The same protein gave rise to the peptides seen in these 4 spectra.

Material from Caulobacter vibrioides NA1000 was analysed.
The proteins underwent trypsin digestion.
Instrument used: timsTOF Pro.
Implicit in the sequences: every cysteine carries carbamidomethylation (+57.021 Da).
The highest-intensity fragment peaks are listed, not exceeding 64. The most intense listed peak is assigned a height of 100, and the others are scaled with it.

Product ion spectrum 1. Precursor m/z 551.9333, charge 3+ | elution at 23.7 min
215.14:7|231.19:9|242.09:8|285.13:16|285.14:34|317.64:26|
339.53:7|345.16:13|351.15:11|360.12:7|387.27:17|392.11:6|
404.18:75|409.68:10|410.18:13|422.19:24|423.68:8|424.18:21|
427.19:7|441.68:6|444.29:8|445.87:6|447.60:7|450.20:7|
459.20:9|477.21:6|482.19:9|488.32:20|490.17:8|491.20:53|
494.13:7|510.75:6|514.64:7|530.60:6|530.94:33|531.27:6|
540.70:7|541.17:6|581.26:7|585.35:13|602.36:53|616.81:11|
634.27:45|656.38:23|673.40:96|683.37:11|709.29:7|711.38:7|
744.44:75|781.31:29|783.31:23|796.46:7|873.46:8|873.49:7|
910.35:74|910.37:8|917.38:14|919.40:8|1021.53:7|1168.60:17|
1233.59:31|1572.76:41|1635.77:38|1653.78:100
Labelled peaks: 1653.78 [precursor] | 673.40 [y6] | 404.18 [b3-H2O] | 744.44 [y7] | 910.35 [b7] | 491.20 [b8 2+] | 602.36 [y5] | 634.27 [b5] | 781.31 [b6] | 317.64 [b5 2+] | 422.19 [b3] | 656.38 [y6-NH3] | 488.32 [y4] | 387.27 [y3] | 1168.60 [y11-CH4SO] | 285.13 [b2] | 616.81 [y11 2+] | 482.19 [b8-H2O 2+] | 873.49 [y8] | 360.12 [int(PDM(+15.99))] | 392.11 [int(DM(+15.99)E)] | 510.75 [y9 2+] | 530.60 [precursor-CH4SO 3+]
Peptide matches: {"HFHPDM(+15.99)EAANTLVR": "very high, 99%"}

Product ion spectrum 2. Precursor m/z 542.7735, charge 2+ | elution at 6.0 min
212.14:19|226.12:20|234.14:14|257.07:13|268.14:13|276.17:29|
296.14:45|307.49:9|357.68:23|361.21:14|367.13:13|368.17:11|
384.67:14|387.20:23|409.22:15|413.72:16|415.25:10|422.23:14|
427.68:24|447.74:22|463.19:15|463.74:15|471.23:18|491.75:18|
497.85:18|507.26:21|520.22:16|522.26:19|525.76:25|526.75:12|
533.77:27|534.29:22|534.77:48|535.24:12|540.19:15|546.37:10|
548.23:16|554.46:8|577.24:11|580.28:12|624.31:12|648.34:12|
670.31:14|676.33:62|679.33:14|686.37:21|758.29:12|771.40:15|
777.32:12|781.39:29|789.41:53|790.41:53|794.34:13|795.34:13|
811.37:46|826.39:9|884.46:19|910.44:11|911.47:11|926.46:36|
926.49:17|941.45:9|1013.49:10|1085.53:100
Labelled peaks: 676.33 [y5] | 790.41 [y6 isotope] | 789.41 [y6] | 296.14 [b3] | 926.46 [y7] | 781.39 [b7] | 533.77 [precursor-H2O 2+] | 507.26 [y8 2+] | 548.23 [y4] | 771.40 [y6-H2O] | 409.22 [b4] | 463.74 [y7 2+] | 268.14 [a3] | 648.34 [b6-H2O] | 910.44 [b8] | 1013.49 [y8]
Peptide matches: {"ASHLKEDER": "very high, 99%"}

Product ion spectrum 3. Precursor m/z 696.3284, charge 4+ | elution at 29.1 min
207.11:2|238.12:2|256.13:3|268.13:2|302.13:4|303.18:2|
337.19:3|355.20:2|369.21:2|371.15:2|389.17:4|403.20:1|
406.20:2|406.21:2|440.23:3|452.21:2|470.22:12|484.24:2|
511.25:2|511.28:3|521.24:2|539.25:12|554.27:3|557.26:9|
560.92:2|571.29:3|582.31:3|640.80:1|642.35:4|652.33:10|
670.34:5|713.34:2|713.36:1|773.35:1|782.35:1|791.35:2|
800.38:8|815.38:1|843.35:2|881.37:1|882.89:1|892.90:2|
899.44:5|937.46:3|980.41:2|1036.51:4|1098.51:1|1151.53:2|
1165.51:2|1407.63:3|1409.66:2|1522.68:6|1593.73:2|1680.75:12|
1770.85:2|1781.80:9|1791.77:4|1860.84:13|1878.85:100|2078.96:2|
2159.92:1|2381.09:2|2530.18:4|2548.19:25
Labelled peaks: 1878.85 [y18] | 2548.19 [y25] | 1860.84 [y18-H2O] | 470.22 [y13 3+] | 1680.75 [y16] | 557.26 [int(PASVDS)] | 1781.80 [y17] | 800.38 [y8] | 1522.68 [y14] | 899.44 [y9] | 389.17 [int(SVDS)] | 1036.51 [y10] | 2530.18 [y25-H2O] | 302.13 [int(SVD)] | 256.13 [int(PAS)] | 511.28 [y5] | 582.31 [y6] | 571.29 [b6-H2O] | 440.23 [y4] | 2078.96 [y20] | 1593.73 [y15] | 1151.53 [y11] | 238.12 [int(PAS-H2O)] | 560.92 [y16 3+] | 791.35 [b8] | 207.11 [a2] | 303.18 [y3] | 355.20 [int(PASV)] | 640.80 [y12 2+] | 773.35 [b8-H2O] | 403.20 [b4] | 713.36 [y7] | 882.89 [y17-NH3 2+]
Peptide matches: {"AYPASVDSIPTSANQEDHVSMAAHGAR": "very high, 99%"}

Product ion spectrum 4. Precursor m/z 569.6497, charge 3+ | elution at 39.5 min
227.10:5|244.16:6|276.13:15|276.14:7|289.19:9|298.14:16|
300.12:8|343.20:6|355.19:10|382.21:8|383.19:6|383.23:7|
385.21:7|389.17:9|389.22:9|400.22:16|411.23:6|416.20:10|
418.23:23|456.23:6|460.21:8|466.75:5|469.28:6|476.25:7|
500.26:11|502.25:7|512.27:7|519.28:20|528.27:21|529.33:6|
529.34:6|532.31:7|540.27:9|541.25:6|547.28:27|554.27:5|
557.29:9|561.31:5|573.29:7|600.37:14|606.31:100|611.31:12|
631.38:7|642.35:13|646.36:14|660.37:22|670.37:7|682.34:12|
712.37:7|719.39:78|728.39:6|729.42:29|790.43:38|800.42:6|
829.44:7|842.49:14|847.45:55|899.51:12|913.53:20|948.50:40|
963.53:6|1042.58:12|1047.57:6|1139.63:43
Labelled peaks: 606.31 [y6] | 719.39 [y7] | 847.45 [y9] | 948.50 [y10] | 790.43 [y8] | 547.28 [b5] | 418.23 [y4] | 660.37 [b6] | 519.28 [y5] | 400.22 [y4-H2O] | 642.35 [b6-H2O] | 899.51 [b9-H2O] | 289.19 [y3] | 389.22 [b3] | 389.17 [int(STEA)] | 829.44 [y9-H2O] | 476.25 [b4] | 502.25 [y5-NH3] | 343.20 [int(TGAL)] | 1047.57 [y11]
Peptide matches: {"LFQSALVTGALSTEAAK": "very high, 99%"}

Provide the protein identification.
Histidine ammonia-lyase (hutH, B8H2S1).

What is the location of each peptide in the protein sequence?
LFQSALVTGALSTEAAK (218-234), ASHLKEDER (271-279), AYPASVDSIPTSANQEDHVSMAAHGAR (403-429), HFHPDMEAANTLVR (484-497).

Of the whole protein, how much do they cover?
They cover 67 of 513 residues (13%).